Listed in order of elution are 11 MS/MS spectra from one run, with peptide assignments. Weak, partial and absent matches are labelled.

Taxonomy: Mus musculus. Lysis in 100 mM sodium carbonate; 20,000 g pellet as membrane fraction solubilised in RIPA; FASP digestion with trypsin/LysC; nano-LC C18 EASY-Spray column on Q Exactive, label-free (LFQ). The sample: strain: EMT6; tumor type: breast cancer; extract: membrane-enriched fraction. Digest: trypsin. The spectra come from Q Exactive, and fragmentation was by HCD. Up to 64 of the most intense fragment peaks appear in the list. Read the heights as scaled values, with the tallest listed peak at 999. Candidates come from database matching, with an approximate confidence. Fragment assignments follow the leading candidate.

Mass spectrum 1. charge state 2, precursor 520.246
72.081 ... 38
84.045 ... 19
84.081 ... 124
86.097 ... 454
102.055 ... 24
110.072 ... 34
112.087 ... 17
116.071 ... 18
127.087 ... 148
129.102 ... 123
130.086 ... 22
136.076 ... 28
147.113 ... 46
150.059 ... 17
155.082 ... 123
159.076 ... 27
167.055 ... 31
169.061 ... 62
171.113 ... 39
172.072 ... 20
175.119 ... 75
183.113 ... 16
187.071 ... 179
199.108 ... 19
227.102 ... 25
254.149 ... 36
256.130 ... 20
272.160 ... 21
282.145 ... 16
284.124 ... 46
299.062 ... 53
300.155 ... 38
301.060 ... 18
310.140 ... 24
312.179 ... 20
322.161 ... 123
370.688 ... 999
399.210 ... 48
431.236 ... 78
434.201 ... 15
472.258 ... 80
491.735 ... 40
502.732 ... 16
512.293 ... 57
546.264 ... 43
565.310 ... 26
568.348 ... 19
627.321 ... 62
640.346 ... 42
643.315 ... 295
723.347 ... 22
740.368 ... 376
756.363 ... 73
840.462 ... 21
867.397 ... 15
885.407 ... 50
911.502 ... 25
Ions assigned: 175.119 (y1 +R); 312.179 (y2 +H); 399.210 (y3 +S); 512.293 (y4 +L); 627.321 (y5 +D); 756.363 (y6 +E); 885.407 (y7 +E); 491.735 (y8²⁺ +P); 155.082 (b2 +GP); 284.124 (b3 +E); 867.397 (y7-H2O); 434.201 (y7-H2O²⁺); 127.087 (a2); 256.130 (a3); 84.045 (E-H2O immonium); 86.097 (L/I immonium); 102.055 (E immonium); 110.072 (H immonium); 112.087 (R-NH3 immonium)
Proposed sequence: GPEEDLSHR
Chance of being right: 0.99

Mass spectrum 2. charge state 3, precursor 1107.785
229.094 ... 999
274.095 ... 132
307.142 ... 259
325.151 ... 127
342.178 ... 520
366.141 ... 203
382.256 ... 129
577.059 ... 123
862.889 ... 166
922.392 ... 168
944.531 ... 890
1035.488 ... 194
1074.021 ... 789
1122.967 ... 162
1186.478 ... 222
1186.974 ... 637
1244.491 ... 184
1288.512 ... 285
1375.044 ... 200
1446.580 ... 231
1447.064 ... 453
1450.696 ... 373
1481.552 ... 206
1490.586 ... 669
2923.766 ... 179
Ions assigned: 307.142 (y2 +C[Carbamidomethyl]K); 922.392 (y8); 1035.488 (y9 +L); 862.889 (y16²⁺); 1186.478 (y22²⁺); 1446.580 (y28²⁺); 229.094 (b2 +NN); 342.178 (b3 +L); 1481.552 (y29-NH3²⁺); 325.151 (b3-NH3); 1186.974 (y22²⁺ iso1)
Proposed sequence: NNLSGSSSSN[Deamidated]GANC[Carbamidomethyl]MNGYMGGSHLAEEQGTC[Carbamidomethyl]K as its M+1 isotope
Chance of being right: 0.60
Other possibilities: NNLSGSSSSNGANC[Carbamidomethyl]MN[Deamidated]GYMGGSHLAEEQGTC[Carbamidomethyl]K as its M+1 isotope, probability 0.25; NNLSGSSSSNGAN[Deamidated]C[Carbamidomethyl]MNGYMGGSHLAEEQGTC[Carbamidomethyl]K as its M+1 isotope, probability 0.05

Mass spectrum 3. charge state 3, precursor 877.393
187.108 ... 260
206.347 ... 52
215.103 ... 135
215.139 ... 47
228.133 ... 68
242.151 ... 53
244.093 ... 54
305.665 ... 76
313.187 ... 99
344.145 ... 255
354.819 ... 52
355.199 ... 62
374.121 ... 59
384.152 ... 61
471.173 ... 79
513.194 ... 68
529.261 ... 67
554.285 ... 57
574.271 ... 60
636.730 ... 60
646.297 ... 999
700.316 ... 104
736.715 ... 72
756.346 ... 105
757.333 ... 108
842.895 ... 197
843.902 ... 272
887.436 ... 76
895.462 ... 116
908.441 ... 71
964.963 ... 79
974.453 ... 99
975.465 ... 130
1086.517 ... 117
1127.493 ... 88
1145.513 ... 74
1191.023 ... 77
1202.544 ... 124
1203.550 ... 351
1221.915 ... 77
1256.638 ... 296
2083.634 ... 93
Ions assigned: 646.297 (y5); 887.436 (y7 +LQ); 1145.513 (y9 +EE); 313.187 (b3 +QAI); 529.261 (b5 +SE); 1127.493 (b10); 757.333 (y6-NH3); 374.121 (internal-DEE); 471.173 (internal-EPDE)
Proposed sequence: QAISEPDEEQLEDEELQPC[Carbamidomethyl]QNK as its M+1 isotope
Chance of being right: 0.90

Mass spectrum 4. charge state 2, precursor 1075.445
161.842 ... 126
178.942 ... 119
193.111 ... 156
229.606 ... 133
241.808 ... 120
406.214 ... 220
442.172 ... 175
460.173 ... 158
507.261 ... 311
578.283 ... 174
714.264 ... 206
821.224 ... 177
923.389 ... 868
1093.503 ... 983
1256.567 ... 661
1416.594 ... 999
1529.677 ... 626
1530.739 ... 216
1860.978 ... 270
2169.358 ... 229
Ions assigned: 406.214 (y4); 507.261 (y5 +T); 923.389 (y8 +WDD); 1093.503 (y10 +GI); 1256.567 (y11 +Y); 1416.594 (y12 +C[Carbamidomethyl]); 1529.677 (y13 +I); 460.173 (b5); 442.172 (b5-H2O)
Proposed sequence: SSGNNC[Carbamidomethyl]IC[Carbamidomethyl]YGIWDDTGAMK as its M+1 isotope
Chance of being right: 0.90

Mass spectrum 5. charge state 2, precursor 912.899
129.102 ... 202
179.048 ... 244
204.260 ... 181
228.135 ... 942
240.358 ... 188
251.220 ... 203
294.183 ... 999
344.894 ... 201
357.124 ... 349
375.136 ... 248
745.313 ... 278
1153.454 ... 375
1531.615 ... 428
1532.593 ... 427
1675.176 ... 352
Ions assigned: 294.183 (y2 +FK); 745.313 (y7); 1153.454 (y10 +NYM); 228.135 (b2 +LN); 1531.615 (b14); 129.102 (y1-H2O); 357.124 (internal-NME-H2O); 375.136 (internal-NME)
Proposed sequence: LNMEAINYMAADGDFK, carrying a sodium ion in place of a proton (+21.982 Da) at an undetermined site
Chance of being right: 0.40
Other possibilities: other, probability 0.60

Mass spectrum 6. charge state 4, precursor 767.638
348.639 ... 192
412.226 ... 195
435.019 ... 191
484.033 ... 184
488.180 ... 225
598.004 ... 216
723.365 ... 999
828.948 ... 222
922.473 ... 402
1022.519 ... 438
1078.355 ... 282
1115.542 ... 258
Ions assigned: 723.365 (y6); 1022.519 (y9 +EGI); 922.473 (b8); 828.948 (b15²⁺)
Proposed sequence: C[Carbamidomethyl]MLPHLVASVVQHIAGEEAEGIDGQIYK as its M+3 isotope
Chance of being right: 0.55
Other possibilities: other, probability 0.45

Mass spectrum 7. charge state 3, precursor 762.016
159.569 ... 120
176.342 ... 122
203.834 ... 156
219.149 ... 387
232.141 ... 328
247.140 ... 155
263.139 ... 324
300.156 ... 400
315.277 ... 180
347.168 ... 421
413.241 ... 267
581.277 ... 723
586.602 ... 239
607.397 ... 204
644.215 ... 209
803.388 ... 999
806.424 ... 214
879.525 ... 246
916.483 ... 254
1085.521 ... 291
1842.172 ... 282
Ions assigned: 232.141 (y2 +GR); 347.168 (y3 +N[Deamidated]); 581.277 (y5 +PH); 1085.521 (y9); 247.140 (b2 +VF); 219.149 (a2)
Proposed sequence: VFSDVMEDLYNYINPHN[Deamidated]GR
Chance of being right: 0.90

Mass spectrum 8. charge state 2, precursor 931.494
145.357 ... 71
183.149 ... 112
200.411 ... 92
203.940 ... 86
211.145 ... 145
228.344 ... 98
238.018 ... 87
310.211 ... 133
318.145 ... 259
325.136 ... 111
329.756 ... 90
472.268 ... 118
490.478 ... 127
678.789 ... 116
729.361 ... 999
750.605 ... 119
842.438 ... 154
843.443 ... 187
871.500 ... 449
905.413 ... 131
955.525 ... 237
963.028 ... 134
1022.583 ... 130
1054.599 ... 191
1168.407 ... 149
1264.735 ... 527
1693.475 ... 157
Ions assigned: 472.268 (y4); 729.361 (y6 +PC[Carbamidomethyl]); 842.438 (y7 +L); 955.525 (y8 +L); 1054.599 (y9 +V); 1264.735 (y11 +PI); 318.145 (b3-H2O); 183.149 (internal-PI-CO); 211.145 (internal-PI); 310.211 (internal-PIV)
Proposed sequence: STFFDPIVLLPC[Carbamidomethyl]DLPK
Chance of being right: 0.90

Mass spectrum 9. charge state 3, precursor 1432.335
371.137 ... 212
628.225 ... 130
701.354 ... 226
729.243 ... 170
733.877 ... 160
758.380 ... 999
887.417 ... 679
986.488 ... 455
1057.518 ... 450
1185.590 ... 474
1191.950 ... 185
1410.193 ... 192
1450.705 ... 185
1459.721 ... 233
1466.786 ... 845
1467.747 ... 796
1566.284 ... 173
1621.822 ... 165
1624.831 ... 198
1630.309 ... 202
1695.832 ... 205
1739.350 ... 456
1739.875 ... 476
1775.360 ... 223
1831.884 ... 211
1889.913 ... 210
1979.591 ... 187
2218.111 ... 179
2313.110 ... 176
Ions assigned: 701.354 (y6); 758.380 (y7 +G); 887.417 (y8 +E); 986.488 (y9 +V); 1057.518 (y10 +A); 1185.590 (y11 +Q); 1466.786 (y14 +PLA); 733.877 (y14²⁺); 1624.831 (y16 +GT); 1410.193 (y26²⁺); 1459.721 (y27²⁺ +V); 1566.284 (y29²⁺ +NV); 1630.309 (y30²⁺ +Q); 1695.832 (y31²⁺ +M); 1739.350 (y32²⁺ +S); 1450.705 (y27-H2O²⁺); 1621.822 (y30-NH3²⁺); 371.137 (b3-H2O); 729.243 (b6-H2O)
Proposed sequence: EMQENDASMQNVVFDYLHATAFQ[Deamidated]GTPLAQAVEGPSENVR
Chance of being right: 0.70
Other possibilities: other, probability 0.30

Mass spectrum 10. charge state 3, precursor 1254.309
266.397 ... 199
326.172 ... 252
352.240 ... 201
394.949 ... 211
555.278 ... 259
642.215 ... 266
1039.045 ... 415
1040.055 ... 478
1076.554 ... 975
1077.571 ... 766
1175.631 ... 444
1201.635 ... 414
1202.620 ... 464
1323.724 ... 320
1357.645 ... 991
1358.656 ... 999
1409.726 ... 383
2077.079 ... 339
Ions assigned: 1076.554 (y10); 1175.631 (y11 +V); 1409.726 (y13 +SF); 2077.079 (y19); 1039.045 (y19²⁺); 1201.635 (y22²⁺ +PEV); 1357.645 (b13); 326.172 (internal-VPE); 555.278 (internal-PQLTD); 1358.656 (b13 iso1)
Proposed sequence: DDKESAPISDTVVPEVPQLTDLSFVDITDSSIGLR as its M+2 isotope
Chance of being right: 0.60
Other possibilities: other, probability 0.40

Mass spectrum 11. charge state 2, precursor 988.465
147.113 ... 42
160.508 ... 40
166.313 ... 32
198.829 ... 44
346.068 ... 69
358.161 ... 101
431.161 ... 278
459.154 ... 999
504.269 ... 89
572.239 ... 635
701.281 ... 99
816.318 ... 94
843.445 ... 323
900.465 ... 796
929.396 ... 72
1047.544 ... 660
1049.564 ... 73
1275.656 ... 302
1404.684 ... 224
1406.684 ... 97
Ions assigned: 147.113 (y1 +K); 504.269 (y4 +EEV); 843.445 (y7 +PLE); 900.465 (y8 +G); 1047.544 (y9 +F); 1275.656 (y11 +DI); 1404.684 (y12 +E); 346.068 (b3 +C[Pyro-carbamidomethyl]SD); 459.154 (b4 +L); 572.239 (b5 +L); 701.281 (b6 +E); 816.318 (b7 +D); 929.396 (b8 +I); 431.161 (a4); 358.161 (internal-LED)
Proposed sequence: C[Pyro-carbamidomethyl]SDLLEDIFGPLEEEVK
Chance of being right: 0.70
Other possibilities: other, probability 0.30